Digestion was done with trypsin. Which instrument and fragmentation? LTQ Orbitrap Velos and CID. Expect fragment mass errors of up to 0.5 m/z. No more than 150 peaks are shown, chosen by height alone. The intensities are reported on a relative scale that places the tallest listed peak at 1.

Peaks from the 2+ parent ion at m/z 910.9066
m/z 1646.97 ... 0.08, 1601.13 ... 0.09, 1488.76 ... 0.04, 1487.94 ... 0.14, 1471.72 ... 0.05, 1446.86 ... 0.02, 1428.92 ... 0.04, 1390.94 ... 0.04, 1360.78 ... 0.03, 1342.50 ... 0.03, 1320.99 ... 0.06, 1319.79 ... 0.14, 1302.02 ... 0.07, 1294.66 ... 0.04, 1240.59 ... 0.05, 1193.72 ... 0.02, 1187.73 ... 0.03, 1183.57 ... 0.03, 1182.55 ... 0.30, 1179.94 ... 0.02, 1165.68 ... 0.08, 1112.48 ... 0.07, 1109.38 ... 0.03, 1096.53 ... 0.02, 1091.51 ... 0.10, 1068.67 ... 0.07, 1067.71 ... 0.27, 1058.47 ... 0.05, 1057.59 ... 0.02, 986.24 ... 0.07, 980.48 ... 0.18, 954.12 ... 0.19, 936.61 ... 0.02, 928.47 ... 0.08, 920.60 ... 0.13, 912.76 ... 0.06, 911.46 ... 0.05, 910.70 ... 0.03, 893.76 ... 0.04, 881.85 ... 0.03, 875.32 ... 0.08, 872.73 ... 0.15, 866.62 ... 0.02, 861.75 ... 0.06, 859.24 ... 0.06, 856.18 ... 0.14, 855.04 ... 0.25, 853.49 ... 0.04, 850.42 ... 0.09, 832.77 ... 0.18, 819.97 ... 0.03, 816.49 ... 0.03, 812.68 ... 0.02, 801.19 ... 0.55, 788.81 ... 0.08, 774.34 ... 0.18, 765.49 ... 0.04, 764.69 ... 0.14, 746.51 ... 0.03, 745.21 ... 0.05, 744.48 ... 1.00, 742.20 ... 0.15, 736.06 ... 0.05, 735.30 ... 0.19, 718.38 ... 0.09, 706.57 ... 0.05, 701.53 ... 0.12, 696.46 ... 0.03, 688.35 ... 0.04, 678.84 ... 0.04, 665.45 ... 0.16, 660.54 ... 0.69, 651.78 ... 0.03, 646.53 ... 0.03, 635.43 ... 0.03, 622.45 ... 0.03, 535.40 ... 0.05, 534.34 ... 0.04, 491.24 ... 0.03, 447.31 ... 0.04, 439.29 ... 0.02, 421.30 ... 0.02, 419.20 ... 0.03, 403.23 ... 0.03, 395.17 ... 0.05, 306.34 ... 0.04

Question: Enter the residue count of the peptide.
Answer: Peptide length = 18 residues.

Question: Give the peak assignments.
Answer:
- a3, 306.34
- y7, 635.43
- y13^2+, 660.54
- y15^2+, 744.48
- y8-H2O, 746.51
- y8, 764.69
- y16^2+, 801.19
- y9, 893.76
- b9, 928.47
- y10, 980.48
- b10, 1057.59
- y11, 1067.71
- y11 13C, 1068.67
- y12-NH3, 1165.68
- y12, 1182.55
- y12 13C, 1183.57
- y13, 1319.79
- y14, 1390.94
- y15, 1487.94
- y15 13C, 1488.76
- y16, 1601.13
- b17, 1646.97

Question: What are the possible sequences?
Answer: GYLPAHDSSEETSAGSGR
Chance of being right: 99%